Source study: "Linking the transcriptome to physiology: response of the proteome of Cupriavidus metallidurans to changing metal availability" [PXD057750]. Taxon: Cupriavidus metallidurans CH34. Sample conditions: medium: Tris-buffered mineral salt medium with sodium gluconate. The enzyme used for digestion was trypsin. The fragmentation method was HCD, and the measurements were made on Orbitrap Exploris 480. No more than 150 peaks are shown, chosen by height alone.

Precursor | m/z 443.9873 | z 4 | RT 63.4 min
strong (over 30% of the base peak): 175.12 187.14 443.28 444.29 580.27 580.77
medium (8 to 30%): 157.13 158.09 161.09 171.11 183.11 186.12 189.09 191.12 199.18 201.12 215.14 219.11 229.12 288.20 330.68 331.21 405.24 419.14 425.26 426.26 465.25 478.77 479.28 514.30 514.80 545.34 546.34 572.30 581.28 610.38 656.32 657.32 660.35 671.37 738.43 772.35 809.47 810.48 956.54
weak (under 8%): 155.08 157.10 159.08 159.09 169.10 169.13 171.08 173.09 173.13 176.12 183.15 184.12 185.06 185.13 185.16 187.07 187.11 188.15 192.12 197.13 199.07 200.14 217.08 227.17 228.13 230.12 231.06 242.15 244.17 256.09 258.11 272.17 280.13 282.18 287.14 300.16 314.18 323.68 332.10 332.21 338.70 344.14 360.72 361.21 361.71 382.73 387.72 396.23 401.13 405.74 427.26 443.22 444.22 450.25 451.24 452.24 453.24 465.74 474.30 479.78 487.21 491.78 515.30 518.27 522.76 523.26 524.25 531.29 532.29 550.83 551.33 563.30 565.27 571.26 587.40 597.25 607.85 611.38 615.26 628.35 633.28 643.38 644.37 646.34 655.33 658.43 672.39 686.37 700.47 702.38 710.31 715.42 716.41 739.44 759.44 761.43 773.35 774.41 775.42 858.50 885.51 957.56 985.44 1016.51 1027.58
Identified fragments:
* 158.09 = y1-NH3
* 175.12 = y1
* 176.12 = y1 13C
* 187.14 = a2
* 188.15 = a2 13C
* 197.13 = b2-H2O
* 215.14 = b2
* 288.20 = y2
* 300.16 = internal-DLA
* 344.14 = internal-DDL
* 361.21 = y5-NH3++
* 405.24 = y6++
* 405.74 = y6++ 13C
* 419.14 = internal-STDD
* 425.26 = y3
* 478.77 = y7++
* 479.28 = y7++ 13C
* 479.78 = y7++ 13C2
* 514.30 = y8++
* 514.80 = y8++ 13C
* 515.30 = y8++ 13C2
* 532.29 = internal-FAQK(cam)
* 610.38 = y4
* 611.38 = y4 13C
* 615.26 = b6-H2O
* 628.35 = y10++
* 633.28 = b6
* 738.43 = y5
* 739.44 = y5 13C
* 809.47 = y6
* 810.48 = y6 13C
* 956.54 = y7
* 1027.58 = y8
Candidate sequences:
  TLSTDDLAFAQK(cam)HIR | 90%
Formula: C77H125N23O25 | Theoretical neutral mass: 1771.9217 Da | Bond coverage: 11 of 14 | Source protein: UPF0246 protein Rmet_0978 (Rmet_0978, Q1LPR2) | Location: 95-109 | Measured neutral mass: 1771.920 Da | Stretches of unproven order: T1-L2, S3-D5